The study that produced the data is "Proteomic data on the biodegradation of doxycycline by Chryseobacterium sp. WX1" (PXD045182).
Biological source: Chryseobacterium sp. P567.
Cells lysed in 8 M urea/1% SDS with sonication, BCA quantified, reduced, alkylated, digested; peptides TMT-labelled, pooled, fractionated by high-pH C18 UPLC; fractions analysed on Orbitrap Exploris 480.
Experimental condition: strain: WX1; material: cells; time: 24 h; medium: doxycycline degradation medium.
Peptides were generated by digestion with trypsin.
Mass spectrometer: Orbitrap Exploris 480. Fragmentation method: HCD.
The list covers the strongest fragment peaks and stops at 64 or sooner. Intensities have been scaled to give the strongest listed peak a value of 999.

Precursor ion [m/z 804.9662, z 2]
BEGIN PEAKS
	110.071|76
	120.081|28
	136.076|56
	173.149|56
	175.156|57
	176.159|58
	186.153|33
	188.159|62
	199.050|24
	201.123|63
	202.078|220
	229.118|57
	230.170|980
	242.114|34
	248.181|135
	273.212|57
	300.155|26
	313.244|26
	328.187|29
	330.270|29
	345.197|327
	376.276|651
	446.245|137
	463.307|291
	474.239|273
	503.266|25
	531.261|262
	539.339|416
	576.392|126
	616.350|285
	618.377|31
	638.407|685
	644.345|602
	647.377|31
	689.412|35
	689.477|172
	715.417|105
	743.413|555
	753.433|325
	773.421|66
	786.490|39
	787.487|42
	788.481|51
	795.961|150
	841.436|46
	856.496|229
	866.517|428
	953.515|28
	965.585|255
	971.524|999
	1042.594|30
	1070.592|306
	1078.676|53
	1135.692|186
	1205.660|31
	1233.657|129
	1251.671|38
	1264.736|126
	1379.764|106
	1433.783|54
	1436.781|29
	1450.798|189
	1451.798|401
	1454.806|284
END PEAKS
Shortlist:
  (tmt)-DEGLVLDVYK(tmt) - very strong
Modifications: a TMT 6/10/11-plex tag on the N-terminus and a TMT 6/10/11-plex tag on K10
Calculated monoisotopic mass: 1607.9176 Da
Precursor mass error: +0.1 ppm
Bonds covered: 9 of 9
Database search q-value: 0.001
Neutral mass: 1607.918 Da
Stretches of unproven order: none
Labelled peaks:
| m/z | ion |
|---|---|
| 136.076 | imm(Y) |
| 201.123 | internal LD-CO |
| 229.118 | internal LD |
| 230.170 | cleaved tag |
| 300.155 | internal EGL |
| 328.187 | internal VLD |
| 345.197 | b1 |
| 376.276 | y1 |
| 446.245 | a2 |
| 474.239 | b2 |
| 503.266 | a3 |
| 531.261 | b3 |
| 539.339 | y2 |
| 616.350 | a4 |
| 638.407 | y3 |
| 644.345 | b4 |
| 715.417 | a5 |
| 743.413 | b5 |
| 753.433 | y4 |
| 795.961 | parent-H2O 2+ |
| 856.496 | b6 |
| 866.517 | y5 |
| 953.515 | b7-H2O |
| 965.585 | y6 |
| 971.524 | b7 |
| 1042.594 | a8 |
| 1070.592 | b8 |
| 1078.676 | y7 |
| 1135.692 | y8 |
| 1205.660 | a9 |
| 1233.657 | b9 |
| 1264.736 | y9 |